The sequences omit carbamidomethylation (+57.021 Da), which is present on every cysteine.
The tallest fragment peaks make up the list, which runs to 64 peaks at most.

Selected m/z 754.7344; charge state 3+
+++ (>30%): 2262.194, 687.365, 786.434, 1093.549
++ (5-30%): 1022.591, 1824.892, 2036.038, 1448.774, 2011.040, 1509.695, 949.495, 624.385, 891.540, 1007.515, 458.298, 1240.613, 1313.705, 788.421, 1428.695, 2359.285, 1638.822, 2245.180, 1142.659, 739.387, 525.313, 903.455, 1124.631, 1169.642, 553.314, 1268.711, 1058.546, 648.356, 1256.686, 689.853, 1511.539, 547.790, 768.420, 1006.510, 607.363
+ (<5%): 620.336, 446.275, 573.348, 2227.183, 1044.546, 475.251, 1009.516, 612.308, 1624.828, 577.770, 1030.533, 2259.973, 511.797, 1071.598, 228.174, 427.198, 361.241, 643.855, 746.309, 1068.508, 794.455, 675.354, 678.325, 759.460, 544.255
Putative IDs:
  VKPIWPIGMFSGYVDNPK(hib)K (very likely)
Modifications: hydroxyisobutyrylation on K18
Error: -4.6 ppm
Matched intensity: 66%
Bonds covered: 14 of 18
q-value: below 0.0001
From protein: Acyl-coenzyme A synthetase ACSM2, mitochondrial (Acsm2, Q8K0L3)
Protein positions: 415-433
Protein's organism: Mus musculus
Order taken from the database: V1-K2, P3-I4, P6-I7, D15-N16
Fragment ions: 228.17 = b2, 361.24 = y2, 446.28 = b8++, 458.30 = y3, 475.25 = y7++, 511.80 = b9++, 607.36 = b5-NH3, 612.31 = y10-NH3++, 620.34 = b11-NH3++, 624.39 = b5, 648.36 = b12-H2O++, 687.37 = y5, 768.42 = y6-H2O, 786.43 = y6, 788.42 = b14++, 891.54 = b8, 949.50 = y7, 1006.51 = y8, 1009.52 = y17-NH3++, 1022.59 = b9, 1058.55 = b18++, 1093.55 = y9, 1169.64 = b10, 1240.61 = y10, 1256.69 = b11, 1313.71 = b12, 1428.70 = y12, 1638.82 = y14, 1824.89 = y15, 2262.19 = prec

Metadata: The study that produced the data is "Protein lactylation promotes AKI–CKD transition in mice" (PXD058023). The analysed material came from Mus musculus. enzyme=trypsin. Acquisition instrument: timsTOF Pro. Fragments with a clear isotope pattern were recalculated as singly charged ions.